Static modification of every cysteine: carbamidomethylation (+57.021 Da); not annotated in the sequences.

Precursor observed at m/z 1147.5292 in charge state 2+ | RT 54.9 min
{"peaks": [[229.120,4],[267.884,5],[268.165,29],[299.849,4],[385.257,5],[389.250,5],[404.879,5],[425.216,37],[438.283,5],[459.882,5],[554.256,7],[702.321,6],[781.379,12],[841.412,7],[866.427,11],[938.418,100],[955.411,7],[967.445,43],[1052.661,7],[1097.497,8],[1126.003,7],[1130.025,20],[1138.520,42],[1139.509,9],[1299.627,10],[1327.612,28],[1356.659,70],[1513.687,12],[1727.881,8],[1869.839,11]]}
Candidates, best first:
#1 ATIVNAGSSDFLEGEQVEYSR with a sodium ion in place of a proton (+21.982 Da) (unlocalised) - uncertain, 40%
Observed mass: 2293.044 Da
What each peak is: 938.418 -> b10; 1356.659 -> y11; 967.445 -> y8; 1138.520 -> prec-18(2+); 425.216 -> y3; 268.165 -> b3-18; 1327.612 -> b13; 1513.687 -> b15; 781.379 -> y6; 1869.839 -> b18; 955.411 -> y17(2+); 554.256 -> y4; 229.120 -> int VE

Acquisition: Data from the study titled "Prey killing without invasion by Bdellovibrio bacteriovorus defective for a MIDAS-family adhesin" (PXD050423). Sample details: organism: Escherichia coli prey with Bdellovibrio bacteriovorus predator; strain: B. bacteriovorus HD100 Δbd0875 on E. coli S17-1; material: empty bdelloplasts enriched by Percoll gradient; genotype: predator deletion of bd0875 (MIDAS adhesin). The protease here was trypsin. These are HCD spectra acquired on Q Exactive.